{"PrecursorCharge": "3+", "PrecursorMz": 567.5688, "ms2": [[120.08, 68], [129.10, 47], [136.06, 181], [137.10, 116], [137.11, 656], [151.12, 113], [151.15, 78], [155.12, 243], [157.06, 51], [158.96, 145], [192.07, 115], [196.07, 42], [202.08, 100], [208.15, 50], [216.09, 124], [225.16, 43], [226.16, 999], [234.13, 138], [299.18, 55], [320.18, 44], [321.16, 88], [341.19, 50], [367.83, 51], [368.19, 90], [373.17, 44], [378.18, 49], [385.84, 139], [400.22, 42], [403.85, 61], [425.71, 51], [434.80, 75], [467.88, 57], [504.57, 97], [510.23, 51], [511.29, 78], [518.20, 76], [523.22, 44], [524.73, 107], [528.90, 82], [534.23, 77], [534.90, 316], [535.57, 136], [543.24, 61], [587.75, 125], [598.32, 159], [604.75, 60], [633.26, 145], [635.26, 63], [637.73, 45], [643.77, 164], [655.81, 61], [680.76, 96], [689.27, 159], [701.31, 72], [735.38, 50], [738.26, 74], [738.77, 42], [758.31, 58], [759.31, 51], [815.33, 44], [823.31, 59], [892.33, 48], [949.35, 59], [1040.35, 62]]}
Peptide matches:
* SNK(+8)GC(cam)S(ph)EDHSGLDAK(+8) (prob. 99%)
Mods: a heavy SILAC label on K3, carbamidomethylation on C5, phosphorylation on S6 and a heavy SILAC label on K15
Elemental formula: C50[13C]12H102N17[15N]4O30PS
Protein: Protein PRRC2B (PRRC2B, Q5JSZ5)
Location: 1180-1194
Organism: Homo sapiens
Observed mass: 1699.685 Da
Matched peaks:
y1	155.12
y2	226.16
y3	341.19
y5	511.29
y6	598.32
y7	735.38
y7²⁺	368.19
y8²⁺	425.71
b2	202.08
b12²⁺	680.76
b13²⁺	738.26
y1-H2O	137.11
y2-H2O	208.15
y10-H3PO4²⁺	524.73
y11-H3PO4²⁺	604.75
y12-H3PO4²⁺	633.26
y13-H3PO4²⁺	701.31
b3-H2O	320.18
b3-NH3	321.16
b4-NH3	378.18
b13-H3PO4²⁺	689.27
prec-H3PO4³⁺	534.90
internal SGLD	373.17
b13²⁺+i	738.77

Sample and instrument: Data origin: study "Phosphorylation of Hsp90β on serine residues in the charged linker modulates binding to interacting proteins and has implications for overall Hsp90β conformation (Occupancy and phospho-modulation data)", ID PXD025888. Sample source (organism): Homo sapiens. Data acquired on Orbitrap Fusion.